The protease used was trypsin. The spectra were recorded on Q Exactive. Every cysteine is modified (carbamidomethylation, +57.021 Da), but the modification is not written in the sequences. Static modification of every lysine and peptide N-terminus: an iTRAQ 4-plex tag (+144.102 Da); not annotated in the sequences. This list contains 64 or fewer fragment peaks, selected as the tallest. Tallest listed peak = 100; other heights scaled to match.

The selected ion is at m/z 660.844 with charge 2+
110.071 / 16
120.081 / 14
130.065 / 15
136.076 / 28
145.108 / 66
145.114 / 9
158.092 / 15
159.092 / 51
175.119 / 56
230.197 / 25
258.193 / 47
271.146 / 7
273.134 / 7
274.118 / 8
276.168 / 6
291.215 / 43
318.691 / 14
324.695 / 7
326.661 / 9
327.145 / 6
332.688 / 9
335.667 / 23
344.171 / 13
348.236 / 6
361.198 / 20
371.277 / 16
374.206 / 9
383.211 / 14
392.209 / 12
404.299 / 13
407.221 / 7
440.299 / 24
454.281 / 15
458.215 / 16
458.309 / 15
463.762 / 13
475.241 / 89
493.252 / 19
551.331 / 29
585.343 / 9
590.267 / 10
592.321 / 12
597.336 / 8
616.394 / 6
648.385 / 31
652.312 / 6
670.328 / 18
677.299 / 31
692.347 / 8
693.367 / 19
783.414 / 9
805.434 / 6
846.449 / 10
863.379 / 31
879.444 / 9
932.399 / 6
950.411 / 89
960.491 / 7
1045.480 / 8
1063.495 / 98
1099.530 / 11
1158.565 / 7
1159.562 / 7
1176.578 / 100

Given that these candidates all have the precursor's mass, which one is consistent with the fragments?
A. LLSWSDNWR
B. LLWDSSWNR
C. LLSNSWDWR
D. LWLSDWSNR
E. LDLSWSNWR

LLSWSDNWR, listed as A. Tally of matched b and y ions: 13 for A, 7 for B, 9 for C, 4 for D and 7 for E.

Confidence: 99%
Peak annotations:
175.12	y1
361.20	y2
475.24	y3
590.27	y4
677.30	y5
863.38	y6
950.41	y7
1063.50	y8
258.19	b1
371.28	b2
458.31	b3
846.45	b6
960.49	b7
158.09	y1-NH3
344.17	y2-NH3
458.22	y3-NH3
932.40	y7-H2O
1045.48	y8-H2O
440.30	b3-H2O
230.20	a1
274.12	int. SW
159.09	imm. W
145.11	whole tag